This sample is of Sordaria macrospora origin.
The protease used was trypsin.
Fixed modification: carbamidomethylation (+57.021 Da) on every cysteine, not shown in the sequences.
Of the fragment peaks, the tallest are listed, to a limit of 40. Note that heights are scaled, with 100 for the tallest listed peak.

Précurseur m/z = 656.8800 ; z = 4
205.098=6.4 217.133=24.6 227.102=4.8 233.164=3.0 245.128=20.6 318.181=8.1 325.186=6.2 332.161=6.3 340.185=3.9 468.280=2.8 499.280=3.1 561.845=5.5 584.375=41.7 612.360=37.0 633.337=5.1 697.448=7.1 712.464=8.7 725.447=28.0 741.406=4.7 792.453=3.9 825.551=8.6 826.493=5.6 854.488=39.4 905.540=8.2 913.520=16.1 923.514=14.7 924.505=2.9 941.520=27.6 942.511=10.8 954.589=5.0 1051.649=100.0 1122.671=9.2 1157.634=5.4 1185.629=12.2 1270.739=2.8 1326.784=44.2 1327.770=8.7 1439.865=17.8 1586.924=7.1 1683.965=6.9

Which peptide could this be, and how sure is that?
#1 VRGWLLESPFIGFAPELKPNLLK (prob. 99%)

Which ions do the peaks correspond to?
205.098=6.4 [int(GF)] 217.133=24.6 [int(PF-28)] 227.102=4.8 [int(PE)] 233.164=3.0 [n/a] 245.128=20.6 [int(PF)] 318.181=8.1 [int(FIG)] 325.186=6.2 [int(PNL)] 332.161=6.3 [int(SPF)] 340.185=3.9 [int(PEL)] 468.280=2.8 [int(PELK)] 499.280=3.1 [b4] 561.845=5.5 [y10(2+)] 584.375=41.7 [y5] 612.360=37.0 [b5] 633.337=5.1 [int(PFIGFA)] 697.448=7.1 [a6] 712.464=8.7 [y6] 725.447=28.0 [b6] 741.406=4.7 [n/a] 792.453=3.9 [n/a] 825.551=8.6 [y7] 826.493=5.6 [a7] 854.488=39.4 [b7] 905.540=8.2 [n/a] 913.520=16.1 [a8] 923.514=14.7 [b8-18] 924.505=2.9 [b8-17] 941.520=27.6 [b8] 942.511=10.8 [n/a] 954.589=5.0 [y8] 1051.649=100.0 [y9] 1122.671=9.2 [y10] 1157.634=5.4 [n/a] 1185.629=12.2 [b10] 1270.739=2.8 [n/a] 1326.784=44.2 [y12] 1327.770=8.7 [n/a] 1439.865=17.8 [y13] 1586.924=7.1 [y14] 1683.965=6.9 [y15]

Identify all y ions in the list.
y5, y6, y7, y8, y9, y10, y12, y13, y14 and y15.

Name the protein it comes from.
Serine aminopeptidase S33 domain-containing protein (SMACR_06635, A0A8S8ZP31), residues 135 to 157.